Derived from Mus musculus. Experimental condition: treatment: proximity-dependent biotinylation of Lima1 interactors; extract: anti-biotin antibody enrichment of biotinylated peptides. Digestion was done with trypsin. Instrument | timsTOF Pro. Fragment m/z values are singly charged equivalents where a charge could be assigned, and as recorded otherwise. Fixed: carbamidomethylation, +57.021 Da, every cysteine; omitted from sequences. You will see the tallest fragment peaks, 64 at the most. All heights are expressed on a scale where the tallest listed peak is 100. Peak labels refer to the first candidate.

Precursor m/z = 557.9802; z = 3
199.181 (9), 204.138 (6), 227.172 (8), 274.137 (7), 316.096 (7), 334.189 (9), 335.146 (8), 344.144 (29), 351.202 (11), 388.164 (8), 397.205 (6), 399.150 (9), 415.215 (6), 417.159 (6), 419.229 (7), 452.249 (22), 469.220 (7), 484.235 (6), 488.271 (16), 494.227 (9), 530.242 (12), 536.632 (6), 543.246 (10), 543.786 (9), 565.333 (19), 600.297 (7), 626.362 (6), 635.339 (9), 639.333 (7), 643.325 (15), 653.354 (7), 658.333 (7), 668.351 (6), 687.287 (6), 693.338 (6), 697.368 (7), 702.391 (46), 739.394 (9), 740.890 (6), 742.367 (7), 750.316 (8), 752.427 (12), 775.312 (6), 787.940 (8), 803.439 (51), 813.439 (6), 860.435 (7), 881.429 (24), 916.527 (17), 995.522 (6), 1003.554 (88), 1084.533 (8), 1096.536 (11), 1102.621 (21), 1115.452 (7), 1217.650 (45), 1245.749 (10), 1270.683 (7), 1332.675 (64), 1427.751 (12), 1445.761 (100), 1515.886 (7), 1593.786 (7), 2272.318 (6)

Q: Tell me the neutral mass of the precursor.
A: 1670.919 Da, i.e. (m/z − 1.00728) × 3.

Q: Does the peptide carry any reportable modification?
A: No, there is none to report.

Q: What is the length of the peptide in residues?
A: Number of residues: 15.

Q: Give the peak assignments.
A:
- a2, 199.18
- b2, 227.17
- LDD internal, 344.14
- y3, 351.20
- DVSL internal, 415.22
- DDVS internal, 417.16
- LTFG internal, 419.23
- y4, 452.25
- y5, 565.33
- y12-NH3 2+, 658.33
- y6, 702.39
- y7, 803.44
- y8, 916.53
- y9, 1003.55
- y10, 1102.62
- y11, 1217.65
- y12, 1332.68
- y13-H2O, 1427.75
- y13, 1445.76

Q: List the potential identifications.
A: LILDDVSLTHLTFGK
Assignment confidence: 0.99

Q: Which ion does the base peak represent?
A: Assignment for m/z 1445.761: y13, i.e. the last 13 residues (LDDVSLTHLTFGK), charge 1+.